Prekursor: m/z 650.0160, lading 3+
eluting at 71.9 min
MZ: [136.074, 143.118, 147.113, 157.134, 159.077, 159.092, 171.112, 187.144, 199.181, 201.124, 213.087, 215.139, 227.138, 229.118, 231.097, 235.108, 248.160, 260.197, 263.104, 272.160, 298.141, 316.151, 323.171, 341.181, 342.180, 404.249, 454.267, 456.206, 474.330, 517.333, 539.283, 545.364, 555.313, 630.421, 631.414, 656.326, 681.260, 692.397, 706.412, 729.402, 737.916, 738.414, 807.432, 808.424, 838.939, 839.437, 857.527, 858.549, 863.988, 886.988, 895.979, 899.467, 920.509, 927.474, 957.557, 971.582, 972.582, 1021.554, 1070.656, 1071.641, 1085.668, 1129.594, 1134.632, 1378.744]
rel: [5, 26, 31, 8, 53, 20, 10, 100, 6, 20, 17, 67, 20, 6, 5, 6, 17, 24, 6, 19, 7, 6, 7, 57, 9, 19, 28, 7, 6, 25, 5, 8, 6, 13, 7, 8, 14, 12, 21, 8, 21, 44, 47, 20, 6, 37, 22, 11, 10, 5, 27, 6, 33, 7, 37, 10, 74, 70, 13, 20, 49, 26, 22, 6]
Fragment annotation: 147.11 [y1 +K], 260.20 [y2 +I], 187.14 [y3^2+ +L], 474.33 [y4 +T], 545.36 [y5 +A], 692.40 [y6 +M(ox)], 807.43 [y7 +D], 920.51 [y8 +L], 1021.55 [y9 +T], 1134.63 [y10 +I], 737.92 [y13^2+ +PDK], 838.94 [y15^2+ +SD], 159.08 [b2 +SA], 272.16 [b3 +L], 927.47 [b9], 957.56 [y9-CH4SO], 729.40 [y13-NH3^2+], 886.99 [y16-NH3^2+], 341.18 [b4-H2O], 456.21 [b5-H2O], 298.14 [internal LSD-H2O], 316.15 [internal LSD], 454.27 [internal PDKI], 555.31 [internal PDKIT]
Assignment: SALSDPDKITLDM(ox)ATLIK
ID confidence: confident, 99%
Modified residues: oxidation on M13
Elemental formula: C84H146N20O30S
Theoretical neutral mass: 1947.0234 Da
Precursor mass error: +1.4 ppm
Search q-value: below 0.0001
Source protein: V-type proton ATPase catalytic subunit A (SMACR_07533, A0A8S8ZUJ3)
Order not fixed by the main ion series: S1-A2, S4-D5, P6-K8
Probably mixed in: TLINNLIIGVTK (2+, m/z 649.91): 215.14 [b2], 248.16 [y2], 404.25 [y4], 517.33 [y5], 630.42 [y6], 971.58 [y9]

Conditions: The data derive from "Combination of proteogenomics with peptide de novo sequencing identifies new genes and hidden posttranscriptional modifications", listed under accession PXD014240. Origin (species): Sordaria macrospora. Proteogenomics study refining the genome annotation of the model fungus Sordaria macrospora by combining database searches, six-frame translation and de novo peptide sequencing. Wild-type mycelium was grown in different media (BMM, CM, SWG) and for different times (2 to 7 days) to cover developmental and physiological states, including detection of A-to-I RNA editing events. Experimental condition: strain: R19027 (wild type); genotype: wild type; genome: PRJNA391581; material: mycelium; time: 7 days; medium: BMM liquid medium; method: trypsin digestion, pH 8. Cleaved with trypsin.